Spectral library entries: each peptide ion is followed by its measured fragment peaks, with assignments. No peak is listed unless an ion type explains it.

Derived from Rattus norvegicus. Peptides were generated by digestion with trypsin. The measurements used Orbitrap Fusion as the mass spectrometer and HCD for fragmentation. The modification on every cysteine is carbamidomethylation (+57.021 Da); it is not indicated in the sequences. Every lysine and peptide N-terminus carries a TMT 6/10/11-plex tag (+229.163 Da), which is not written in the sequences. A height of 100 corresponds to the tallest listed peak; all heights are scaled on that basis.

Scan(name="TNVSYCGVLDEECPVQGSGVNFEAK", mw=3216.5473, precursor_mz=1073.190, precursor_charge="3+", peaks={133.043: (21, "imm. C(cam)"), 136.076: (24, "imm. Y"), 169.133: (76, "internal-PV-CO"), 197.128: (23, "internal-PV"), 217.082: (17, "internal-DE-CO"), 229.118: (17, "internal-LD"), 230.170: (100, "whole tag"), 245.077: (26, "internal-DE"), 317.128: (18, "internal-CGV"), 325.187: (24, "internal-PVQ"), 331.218: (24, "b_1"), 357.159: (26, "internal-CPV"), 376.276: (79, "y_1"), 445.261: (72, "b_2"), 447.313: (86, "y_2"), 516.335: (60, "a_3"), 544.330: (76, "b_3"), 558.345: (11, "y_3-H2O"), 576.356: (49, "y_3"), 603.367: (12, "a_4"), 613.351: (26, "b_4-H2O"), 631.362: (96, "b_4"), 723.424: (30, "y_4"), 766.430: (22, "a_5"), 776.414: (15, "b_5-H2O"), 794.425: (50, "b_5"), 837.467: (42, "y_5"), 926.460: (28, "a_6"), 954.455: (49, "b_6"), 993.557: (20, "y_7"), 1011.476: (95, "b_7"), 1082.549: (32, "a_8"), 1110.544: (46, "b_8"), 1137.610: (26, "y_9"), 1223.629: (11, "b_9"), 1338.657: (16, "b_10"), 1339.658: (18, "b_10+i")})
How sure: confident

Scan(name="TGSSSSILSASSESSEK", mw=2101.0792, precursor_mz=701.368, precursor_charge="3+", peaks={159.076: (5, "internal-SA"), 230.170: (67, "whole tag"), 331.218: (5, "b_1"), 376.276: (50, "y_1"), 457.261: (5, "b_3-H2O"), 475.272: (9, "b_3"), 487.308: (8, "y_2-H2O"), 505.319: (20, "y_2"), 562.304: (10, "b_4"), 592.351: (29, "y_3"), 621.341: (5, "a_5"), 631.326: (12, "b_5-H2O"), 649.336: (21, "b_5"), 679.383: (38, "y_4"), 708.373: (18, "a_6"), 718.358: (55, "b_6-H2O"), 736.368: (100, "b_6"), 790.414: (5, "y_5-H2O"), 808.425: (12, "y_5"), 821.457: (20, "a_7"), 831.442: (11, "b_7-H2O"), 849.452: (53, "b_7"), 895.458: (13, "y_6"), 962.537: (14, "b_8"), 982.490: (16, "y_7"), 1031.557: (9, "b_9-H2O"), 1049.567: (7, "b_9"), 1140.558: (7, "y_9")})
How sure: confident

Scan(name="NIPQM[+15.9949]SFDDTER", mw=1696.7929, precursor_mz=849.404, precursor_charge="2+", peaks={120.081: (6, "imm. F"), 158.092: (5, "y_1-NH3"), 175.119: (33, "y_1"), 198.124: (3, "internal-PQ-CO"), 203.103: (3, "internal-TE-CO"), 226.119: (14, "internal-PQ"), 230.170: (58, "whole tag"), 231.098: (5, "internal-TE"), 287.135: (3, "y_2-NH3"), 304.161: (7, "y_2"), 316.218: (26, "a_1"), 344.214: (100, "b_1"), 388.183: (5, "y_3-NH3"), 405.210: (32, "y_3"), 429.303: (31, "a_2"), 457.298: (29, "b_2"), 520.237: (21, "y_4"), 782.333: (6, "y_6"), 869.361: (4, "y_7"), 1177.510: (7, "y_10-CH4SO")})
How sure: confident

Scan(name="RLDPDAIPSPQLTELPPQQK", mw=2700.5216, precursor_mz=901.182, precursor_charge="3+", peaks={185.092: (9, "internal-PS"), 198.123: (15, "internal-PQ-CO"), 226.118: (66, "internal-PQ"), 230.170: (70, "whole tag"), 307.695: (55, "b_3^2"), 339.203: (17, "internal-PQL"), 365.227: (9, "y_4^2"), 376.276: (40, "y_1"), 386.272: (11, "b_1"), 410.203: (11, "internal-PSPQ"), 413.735: (33, "b_5^2"), 413.754: (22, "y_5^2"), 449.254: (16, "b_6^2"), 487.307: (9, "y_2-NH3"), 504.335: (34, "y_2"), 505.795: (18, "b_7^2"), 588.833: (8, "b_9-H2O^2"), 597.357: (29, "b_3-NH3"), 597.838: (11, "b_9^2"), 614.383: (100, "b_3"), 615.366: (8, "y_3-NH3"), 632.393: (21, "y_3"), 710.393: (13, "b_11^2"), 729.446: (58, "y_4"), 809.435: (16, "b_5-NH3"), 826.457: (27, "b_5"), 826.499: (51, "y_5"), 880.472: (11, "b_6-NH3"), 897.499: (26, "b_6"), 982.588: (34, "a_7"), 1010.583: (31, "b_7"), 1166.674: (12, "a_9"), 1194.667: (9, "b_9")})
How sure: confident

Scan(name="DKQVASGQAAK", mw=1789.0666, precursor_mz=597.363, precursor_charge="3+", peaks={230.170: (96, "whole tag"), 315.167: (12, "internal-VASG"), 345.197: (32, "b_1"), 351.732: (19, "b_2^2"), 376.276: (58, "y_1"), 415.761: (100, "b_3^2"), 447.313: (56, "y_2"), 465.295: (73, "b_4^2"), 500.814: (54, "b_5^2"), 518.350: (48, "y_3"), 544.330: (31, "b_6^2"), 572.841: (28, "b_7^2"), 591.689: (20, "parent-NH3^3"), 636.870: (65, "b_8^2"), 646.408: (11, "y_4"), 672.389: (29, "b_9^2"), 703.431: (33, "y_5"), 723.446: (24, "y_10^2"), 790.462: (49, "y_6"), 830.514: (16, "b_3"), 861.499: (43, "y_7"), 929.582: (12, "b_4"), 960.567: (15, "y_8")})
How sure: confident

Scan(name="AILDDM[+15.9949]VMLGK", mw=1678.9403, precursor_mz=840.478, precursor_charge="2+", peaks={230.170: (100, "whole tag"), 273.212: (21, "a_1"), 301.207: (32, "b_1"), 376.276: (22, "y_1"), 386.297: (10, "a_2"), 414.292: (25, "b_2"), 433.297: (17, "y_2"), 527.376: (9, "b_3"), 546.382: (8, "y_3"), 642.402: (18, "b_4"), 677.422: (10, "y_4"), 729.435: (5, "a_5"), 757.429: (27, "b_5"), 776.492: (4, "y_5"), 808.480: (17, "parent-CH4SO^2"), 859.528: (5, "y_6-CH4SO"), 904.465: (4, "b_6"), 939.535: (11, "b_7-CH4SO"), 974.554: (6, "y_7-CH4SO"), 1070.576: (9, "b_8-CH4SO"), 1202.663: (5, "y_9-CH4SO")})
How sure: confident